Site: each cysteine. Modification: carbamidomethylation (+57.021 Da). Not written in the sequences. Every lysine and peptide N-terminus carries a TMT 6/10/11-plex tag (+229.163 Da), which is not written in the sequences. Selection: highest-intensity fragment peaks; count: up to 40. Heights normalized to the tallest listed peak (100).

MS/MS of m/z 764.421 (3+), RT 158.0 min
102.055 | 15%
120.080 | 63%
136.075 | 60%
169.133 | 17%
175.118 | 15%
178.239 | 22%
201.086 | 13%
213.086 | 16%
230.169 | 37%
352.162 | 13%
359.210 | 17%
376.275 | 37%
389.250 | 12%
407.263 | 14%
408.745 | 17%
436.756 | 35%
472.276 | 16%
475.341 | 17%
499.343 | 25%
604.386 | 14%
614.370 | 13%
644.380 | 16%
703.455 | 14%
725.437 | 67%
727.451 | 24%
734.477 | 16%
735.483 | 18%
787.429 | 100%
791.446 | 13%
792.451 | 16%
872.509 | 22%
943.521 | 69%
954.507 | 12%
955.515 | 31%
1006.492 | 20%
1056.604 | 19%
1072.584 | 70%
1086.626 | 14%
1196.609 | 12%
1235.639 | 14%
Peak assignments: immonium E 102.055; immonium F 120.080; immonium Y 136.075; y_1+ 175.118; int(AE) 201.086; intact tag 230.169; y_3+ 389.250; b_3+ 499.343; b_5+ 725.437; y_7+ 787.429; b_6+ 872.509; y_9+ 943.521; y_10+ 1056.604; b_8+ 1072.584; b_9+ 1235.639
Peptide: VGLPEFAEYLGVPVSDTLR, probability 0.99
Formula: C103[13C]4H168N23[15N]O31
Calculated mass: 2290.2412 Da
Cleavages seen: 9 of 18
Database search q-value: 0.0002
Protein's organism: Felis catus

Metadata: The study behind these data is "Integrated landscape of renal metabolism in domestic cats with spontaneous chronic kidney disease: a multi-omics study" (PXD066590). The material is from Felis catus. Digestion of the proteins employed trypsin. Data were collected on Orbitrap Fusion Lumos.